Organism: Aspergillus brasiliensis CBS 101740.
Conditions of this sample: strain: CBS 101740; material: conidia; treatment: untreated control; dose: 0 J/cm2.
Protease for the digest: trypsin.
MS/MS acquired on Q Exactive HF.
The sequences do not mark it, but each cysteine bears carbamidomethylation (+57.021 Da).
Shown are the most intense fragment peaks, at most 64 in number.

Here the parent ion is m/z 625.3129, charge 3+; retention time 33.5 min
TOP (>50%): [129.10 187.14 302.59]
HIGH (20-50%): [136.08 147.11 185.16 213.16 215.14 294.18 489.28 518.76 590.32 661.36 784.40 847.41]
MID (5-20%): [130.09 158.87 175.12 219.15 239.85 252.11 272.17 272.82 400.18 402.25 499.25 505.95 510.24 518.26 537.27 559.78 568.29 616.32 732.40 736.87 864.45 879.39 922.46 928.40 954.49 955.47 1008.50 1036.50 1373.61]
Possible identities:
  TLASKYEAYDAATSVQR | 99%
PTMs: none; Monoisotopic mass: 1872.9218 Da; Precursor mass error: -2.6 ppm; Matched intensity: 36%; Cleavages seen: 10 of 16; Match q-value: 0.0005; Protein match: Fatty acid synthase subunit alpha (ASPBRDRAFT_205359, A0A1L9UUG5); Location: 60-76; Measured neutral mass: 1872.917 Da
Fragment annotation: y1 = 175.12 | y3 = 402.25 | y4 = 489.28 | y5 = 590.32 | y6 = 661.36 | y7 = 732.40 | y8 = 847.41 | y12 = 1373.61 | b2 = 215.14 | b8 = 864.45 | a2 = 187.14 | imm. Y = 136.08